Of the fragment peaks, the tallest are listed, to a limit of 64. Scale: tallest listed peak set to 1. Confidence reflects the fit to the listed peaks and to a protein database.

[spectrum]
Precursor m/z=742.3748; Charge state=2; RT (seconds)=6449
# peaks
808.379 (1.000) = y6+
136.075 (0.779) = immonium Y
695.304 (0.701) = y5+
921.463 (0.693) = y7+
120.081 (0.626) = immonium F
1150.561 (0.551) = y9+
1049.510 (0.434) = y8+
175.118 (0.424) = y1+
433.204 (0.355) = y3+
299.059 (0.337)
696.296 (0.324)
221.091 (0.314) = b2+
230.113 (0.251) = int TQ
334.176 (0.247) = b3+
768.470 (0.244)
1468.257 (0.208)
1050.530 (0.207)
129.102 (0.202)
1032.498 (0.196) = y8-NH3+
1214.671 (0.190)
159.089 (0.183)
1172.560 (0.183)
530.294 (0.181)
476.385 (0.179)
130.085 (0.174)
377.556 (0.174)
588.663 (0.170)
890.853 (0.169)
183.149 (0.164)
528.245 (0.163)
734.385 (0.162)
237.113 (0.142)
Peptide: YGITQLIFDEER (50%); else YGLTQLIFDEER (50%)

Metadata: Seawater sequentially filtered (10, 3, 0.2 µm); 0.2 µm filter proteins extracted, TCA precipitated, SDS-PAGE separated into 20 gel slices, in-gel trypsin digestion; label-free LC-MS/MS on Q Exactive. Conditions of this sample: organism: bacterioplankton community (unclassified bacteria); material: seawater, 0.2-3 µm filter fraction (free-living bacteria); setting: coastal North Sea, 1 m depth, spring phytoplankton bloom; time: sampling day 7; time of day: 9 pm (late); fraction: gel slice 19. Peptides were generated by digestion with trypsin. MS instrument: Q Exactive | fragmentation: HCD.